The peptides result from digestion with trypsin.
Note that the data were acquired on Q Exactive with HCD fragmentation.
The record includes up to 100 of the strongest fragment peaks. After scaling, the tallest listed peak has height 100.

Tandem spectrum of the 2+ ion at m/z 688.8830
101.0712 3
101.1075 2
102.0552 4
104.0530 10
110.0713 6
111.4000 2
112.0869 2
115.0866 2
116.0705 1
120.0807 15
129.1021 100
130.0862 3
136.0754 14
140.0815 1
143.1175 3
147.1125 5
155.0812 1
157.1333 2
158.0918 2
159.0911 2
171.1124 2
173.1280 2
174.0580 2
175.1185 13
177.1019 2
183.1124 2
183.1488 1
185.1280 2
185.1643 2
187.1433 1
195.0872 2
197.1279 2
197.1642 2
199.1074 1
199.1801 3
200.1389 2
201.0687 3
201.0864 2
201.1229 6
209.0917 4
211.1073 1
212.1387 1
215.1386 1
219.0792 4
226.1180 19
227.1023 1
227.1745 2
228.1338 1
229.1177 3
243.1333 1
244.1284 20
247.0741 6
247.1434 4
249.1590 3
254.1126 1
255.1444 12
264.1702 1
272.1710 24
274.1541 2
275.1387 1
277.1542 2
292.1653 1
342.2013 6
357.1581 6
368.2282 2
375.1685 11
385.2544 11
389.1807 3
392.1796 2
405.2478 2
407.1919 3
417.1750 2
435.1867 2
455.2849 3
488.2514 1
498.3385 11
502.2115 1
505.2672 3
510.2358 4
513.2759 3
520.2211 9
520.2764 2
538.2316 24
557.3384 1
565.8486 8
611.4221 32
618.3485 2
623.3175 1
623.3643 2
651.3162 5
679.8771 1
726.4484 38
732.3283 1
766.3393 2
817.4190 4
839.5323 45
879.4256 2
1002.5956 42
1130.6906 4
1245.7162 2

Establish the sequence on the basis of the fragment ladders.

The neutral mass of the precursor (m/z 688.8830, 2+) is 1375.751 Da.

Take water plus a proton (19.018) as the start and read the y series from the C-terminus:
y1 175.1185: +156.1007 = R
y2 272.1710: +97.0525 = P
y3 385.2544: +113.0834 = L/I
y4 498.3385: +113.0841 = L/I
y5 611.4221: +113.0836 = L/I
y6 726.4484: +115.0263 = D
y7 839.5323: +113.0839 = L/I
y8 1002.5956: +163.0633 = Y
y9 1130.6906: +128.0950 = K
y10 1245.7162: +115.0256 = D
Taking the last y ion from MH+ leaves 131.04 = M

b series, N-terminal end first, starting from the mass of a proton (1.007):
b2 247.0741: +246.0668 = tentatively D + M, order unknown
b3 375.1685: +128.0944 = K
b4 538.2316: +163.0631 = Y
b5 651.3162: +113.0846 = L/I
b6 766.3393: +115.0231 = D
b7 879.4256: +113.0863 = L/I

Match = MDKYIDLIIPR, mass (calc.) = 1375.753 Da. Caveat: nothing in these steps tells L from I.

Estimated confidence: confident
Fragment assignments: {"y(7)": 839.5323, "y(8)": 1002.5956, "y(6)": 726.4484, "y(5)": 611.4221, "y(2)": 272.1710, "b(4)": 538.2316, "internal DK": 244.1284, "immonium Y": 136.0754, "y(1)": 175.1185, "y(2)-NH3": 255.1444, "y(3)": 385.2544, "y(4)": 498.3385, "b(3)": 375.1685, "immonium M": 104.0530, "b(4)-H2O": 520.2211, "y(9)++": 565.8486, "internal IDL": 342.2013, "internal ID-CO": 201.1229, "b(3)-H2O": 357.1581, "b(2)": 247.0741, "b(5)": 651.3162, "y(9)": 1130.6906, "a(4)": 510.2358, "a(2)": 219.0792, "internal DKY": 407.1919, "internal YI-CO": 249.1590, "internal ID": 229.1177, "internal LI-CO": 199.1801, "internal YIDL": 505.2672, "internal IDLI": 455.2849, "y(10)": 1245.7162, "internal YID": 392.1796, "internal LI": 227.1745, "b(6)": 766.3393, "internal DKYI": 520.2764, "internal YI": 277.1542, "y(3)-NH3": 368.2282, "y(1)-NH3": 158.0918, "immonium R-NH3": 112.0869, "b(7)": 879.4256, "y(10)++": 623.3643, "internal KYI": 405.2478, "immonium K": 101.1075, "internal KY": 292.1653, "a(5)": 623.3175, "internal KY-CO": 264.1702, "y(9)-NH3++": 557.3384, "precursor-H2O++": 679.8771}